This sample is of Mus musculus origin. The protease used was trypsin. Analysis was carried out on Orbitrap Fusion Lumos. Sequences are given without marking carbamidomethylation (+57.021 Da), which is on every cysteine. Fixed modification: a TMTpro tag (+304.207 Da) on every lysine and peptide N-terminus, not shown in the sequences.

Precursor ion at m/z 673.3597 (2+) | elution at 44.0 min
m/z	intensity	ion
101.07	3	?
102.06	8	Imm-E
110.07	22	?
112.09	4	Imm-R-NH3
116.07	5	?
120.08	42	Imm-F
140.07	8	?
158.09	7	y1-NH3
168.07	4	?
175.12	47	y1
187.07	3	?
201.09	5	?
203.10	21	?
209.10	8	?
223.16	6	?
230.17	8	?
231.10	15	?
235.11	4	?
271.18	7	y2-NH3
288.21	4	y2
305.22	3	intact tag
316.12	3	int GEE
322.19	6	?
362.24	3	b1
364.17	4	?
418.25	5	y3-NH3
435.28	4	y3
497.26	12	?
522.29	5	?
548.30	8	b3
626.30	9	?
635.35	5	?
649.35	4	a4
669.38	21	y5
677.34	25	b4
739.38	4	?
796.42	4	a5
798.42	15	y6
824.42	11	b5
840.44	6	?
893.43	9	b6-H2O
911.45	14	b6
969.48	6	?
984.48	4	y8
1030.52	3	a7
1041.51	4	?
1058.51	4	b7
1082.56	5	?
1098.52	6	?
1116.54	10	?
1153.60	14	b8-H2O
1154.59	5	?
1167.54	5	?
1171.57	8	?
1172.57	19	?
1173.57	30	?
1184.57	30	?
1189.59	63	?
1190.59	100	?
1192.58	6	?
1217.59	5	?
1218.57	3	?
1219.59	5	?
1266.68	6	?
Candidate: GGEEFSFLR [secure, 99%]
PTMs: only the fixed ones
Mass error: +3.7 ppm
Explained intensity: 36%
Residues the ladder does not order: G2-E3